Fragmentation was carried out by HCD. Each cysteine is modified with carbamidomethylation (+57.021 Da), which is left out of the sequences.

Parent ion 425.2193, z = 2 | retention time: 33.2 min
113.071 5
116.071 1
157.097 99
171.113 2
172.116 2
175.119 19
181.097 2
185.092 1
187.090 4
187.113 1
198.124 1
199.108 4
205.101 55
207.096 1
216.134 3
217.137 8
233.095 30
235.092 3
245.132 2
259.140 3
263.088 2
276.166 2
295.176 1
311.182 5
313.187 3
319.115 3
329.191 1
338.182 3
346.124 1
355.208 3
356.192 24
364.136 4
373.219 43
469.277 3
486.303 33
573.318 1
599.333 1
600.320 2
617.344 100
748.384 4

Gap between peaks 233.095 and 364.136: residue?
Gap of 131.041 observed, consistent with residue mass 131.040 for methionine (M).

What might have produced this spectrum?
TMMLPTR
Estimated confidence: 0.99

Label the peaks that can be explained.
PT-CO internal = 171.113 | y1 = 175.119 | PT-H2O internal = 181.097 | PT internal = 199.108 | a2 = 205.101 | ML-CO internal = 217.137 | b2 = 233.095 | MM-CO internal = 235.092 | ML internal = 245.132 | y2-NH3 = 259.140 | MM internal = 263.088 | y2 = 276.166 | b3-H2O = 346.124 | y3-H2O = 355.208 | y3-NH3 = 356.192 | b3 = 364.136 | y3 = 373.219 | y4-NH3 = 469.277 | y4 = 486.303 | y5-H2O = 599.333 | y5-NH3 = 600.320 | y5 = 617.344 | y6 = 748.384

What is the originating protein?
Transcriptional adapter 1 (TADA1, Q96BN2), residues 142 to 148.